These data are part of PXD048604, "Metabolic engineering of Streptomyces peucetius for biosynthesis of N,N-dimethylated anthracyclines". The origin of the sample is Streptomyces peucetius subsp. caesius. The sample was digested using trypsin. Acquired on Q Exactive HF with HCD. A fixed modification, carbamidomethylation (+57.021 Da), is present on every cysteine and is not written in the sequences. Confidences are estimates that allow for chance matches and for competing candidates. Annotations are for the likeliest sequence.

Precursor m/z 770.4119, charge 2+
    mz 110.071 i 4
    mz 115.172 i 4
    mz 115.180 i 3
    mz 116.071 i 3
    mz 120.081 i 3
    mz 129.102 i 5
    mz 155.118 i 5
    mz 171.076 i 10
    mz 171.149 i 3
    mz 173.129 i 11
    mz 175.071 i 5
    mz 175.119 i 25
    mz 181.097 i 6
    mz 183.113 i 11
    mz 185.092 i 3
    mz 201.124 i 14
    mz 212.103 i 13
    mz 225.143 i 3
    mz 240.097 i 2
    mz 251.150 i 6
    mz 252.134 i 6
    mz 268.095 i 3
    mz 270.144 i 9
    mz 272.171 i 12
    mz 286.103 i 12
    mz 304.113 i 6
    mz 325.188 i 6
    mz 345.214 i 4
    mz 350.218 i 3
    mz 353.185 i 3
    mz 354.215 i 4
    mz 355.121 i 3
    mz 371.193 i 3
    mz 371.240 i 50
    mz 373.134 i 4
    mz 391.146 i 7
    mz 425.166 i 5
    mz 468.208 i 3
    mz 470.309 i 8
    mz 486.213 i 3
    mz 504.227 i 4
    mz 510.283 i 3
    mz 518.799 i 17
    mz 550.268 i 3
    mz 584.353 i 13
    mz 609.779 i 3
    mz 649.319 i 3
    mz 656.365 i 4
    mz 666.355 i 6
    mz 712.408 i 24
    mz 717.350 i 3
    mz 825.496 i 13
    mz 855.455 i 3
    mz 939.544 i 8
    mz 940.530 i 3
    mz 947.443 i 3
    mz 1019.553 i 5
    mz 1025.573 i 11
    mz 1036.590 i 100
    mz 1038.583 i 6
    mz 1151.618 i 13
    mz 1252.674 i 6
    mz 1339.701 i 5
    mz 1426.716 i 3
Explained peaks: 175.119 y(1) +R; 371.240 y(3) +PV; 470.309 y(4) +V; 584.353 y(5) +N; 712.408 y(6) +Q; 825.496 y(7) +L; 939.544 y(8) +N; 1036.590 y(9) +P; 518.799 y(9)++; 1151.618 y(10) +D; 1252.674 y(11) +T; 1339.701 y(12) +S; 1426.716 y(13) +S; 201.124 b(2) +LS; 504.227 b(5) +STD; 354.215 y(3)-NH3; 1019.553 y(9)-NH3; 510.283 y(9)-NH3++; 183.113 b(2)-H2O; 270.144 b(3)-H2O; 371.193 b(4)-H2O; 173.129 a(2); 175.071 internal SS; 212.103 internal PN; 286.103 internal STD-H2O; 304.113 internal STD; 325.188 internal PNL; 391.146 internal SSTD; 666.355 internal PNLQNV
Rank 1: LSSTDPNLQNVPVR (secure)
Molecular formula: C65H110N20O23 | Explained intensity: 73% | Protein: DNA polymerase I (polA, A0ABY6I3S5) | Protein's organism: Streptomyces peucetius | Measured neutral mass: 1538.809 Da | Order not shown by the fragments: P12-V13